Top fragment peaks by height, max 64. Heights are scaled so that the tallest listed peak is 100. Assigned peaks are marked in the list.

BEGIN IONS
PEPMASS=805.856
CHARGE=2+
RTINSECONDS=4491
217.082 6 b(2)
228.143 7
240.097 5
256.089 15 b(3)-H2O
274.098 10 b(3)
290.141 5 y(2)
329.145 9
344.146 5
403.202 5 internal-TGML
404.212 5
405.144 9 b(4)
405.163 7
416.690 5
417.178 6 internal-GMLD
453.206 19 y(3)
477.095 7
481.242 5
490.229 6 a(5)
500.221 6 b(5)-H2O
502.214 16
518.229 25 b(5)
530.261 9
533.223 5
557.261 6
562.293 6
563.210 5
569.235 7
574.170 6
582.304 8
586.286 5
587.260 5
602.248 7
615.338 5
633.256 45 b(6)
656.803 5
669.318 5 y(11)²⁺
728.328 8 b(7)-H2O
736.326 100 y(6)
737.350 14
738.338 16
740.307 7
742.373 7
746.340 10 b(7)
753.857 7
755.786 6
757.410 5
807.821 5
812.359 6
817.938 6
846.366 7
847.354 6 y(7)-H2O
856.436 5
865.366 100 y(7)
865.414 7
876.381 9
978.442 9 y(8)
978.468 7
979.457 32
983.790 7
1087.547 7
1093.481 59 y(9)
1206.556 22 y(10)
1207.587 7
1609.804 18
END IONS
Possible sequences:
  DTGMLDIEPADYDR, very strong, 99%
Mods: none; Chemical formula: C67H103N17O27S; Theoretical neutral mass: 1609.6930 Da; Explained intensity: 59%; Cleavages seen: 9 of 13; Protein match: Protein cwh43 (cwh43, Q9HDZ2); Residues: 875-888

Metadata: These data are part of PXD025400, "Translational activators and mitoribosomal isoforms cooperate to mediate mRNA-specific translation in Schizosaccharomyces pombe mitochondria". Taxon: Schizosaccharomyces pombe 927. Experimental condition: material: mitochondria; extract: anti-cMyc immunoprecipitate. The proteins had been digested by trypsin. MS used: timsTOF Pro.